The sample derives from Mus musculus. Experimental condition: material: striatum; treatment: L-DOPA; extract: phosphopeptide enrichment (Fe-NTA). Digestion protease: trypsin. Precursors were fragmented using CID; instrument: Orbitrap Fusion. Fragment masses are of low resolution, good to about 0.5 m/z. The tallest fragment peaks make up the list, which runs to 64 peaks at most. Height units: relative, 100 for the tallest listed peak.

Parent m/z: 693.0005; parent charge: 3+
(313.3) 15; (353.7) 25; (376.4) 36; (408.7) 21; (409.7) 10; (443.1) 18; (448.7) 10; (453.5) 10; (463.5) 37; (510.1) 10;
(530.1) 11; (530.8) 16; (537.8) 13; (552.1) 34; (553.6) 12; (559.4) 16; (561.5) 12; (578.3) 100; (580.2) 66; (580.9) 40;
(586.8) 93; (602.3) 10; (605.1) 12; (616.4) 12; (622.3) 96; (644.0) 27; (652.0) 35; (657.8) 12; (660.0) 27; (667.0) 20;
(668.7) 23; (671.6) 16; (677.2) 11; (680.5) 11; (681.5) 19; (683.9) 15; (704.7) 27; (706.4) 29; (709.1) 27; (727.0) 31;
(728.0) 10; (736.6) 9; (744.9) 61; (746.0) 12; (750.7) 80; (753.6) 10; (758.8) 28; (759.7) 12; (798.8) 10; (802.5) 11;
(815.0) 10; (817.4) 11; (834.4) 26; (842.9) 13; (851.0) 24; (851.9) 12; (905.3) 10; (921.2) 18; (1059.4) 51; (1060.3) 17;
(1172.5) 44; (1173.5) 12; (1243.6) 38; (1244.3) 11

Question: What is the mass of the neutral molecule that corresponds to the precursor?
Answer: Neutral mass: 2075.980 Da; formula: (m/z − 1.00728) × 3.

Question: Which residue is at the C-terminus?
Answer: The residue is lysine (K).

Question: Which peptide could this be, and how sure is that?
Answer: (+229.16)-AFS(+79.97)EDEALAQQDSK(+229.16), probability 0.99

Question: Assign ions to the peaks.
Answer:
m/z 353.7: y4++
m/z 376.4: y1
m/z 453.5: y6++
m/z 463.5: y2
m/z 510.1: y7++
m/z 537.8: b8-H3PO4++
m/z 578.3: y3
m/z 586.8: b8++
m/z 622.3: b9++
m/z 706.4: y4
m/z 750.7: b11++
m/z 758.8: b12-H3PO4++
m/z 798.8: b12-H2O++
m/z 802.5: b13-H3PO4++
m/z 817.4: y5-NH3
m/z 834.4: y5
m/z 1059.4: b7
m/z 1060.3: b7 isotope
m/z 1172.5: b8
m/z 1173.5: b8 isotope
m/z 1243.6: b9

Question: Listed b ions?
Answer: b7, b8, b9 and b11.

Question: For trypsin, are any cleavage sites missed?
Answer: It has none.

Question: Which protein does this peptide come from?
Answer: Rho GTPase-activating protein 39 (Arhgap39, P59281), residues 595 to 608.

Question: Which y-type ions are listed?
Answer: y1, y2, y3, y4, y5, y6 and y7.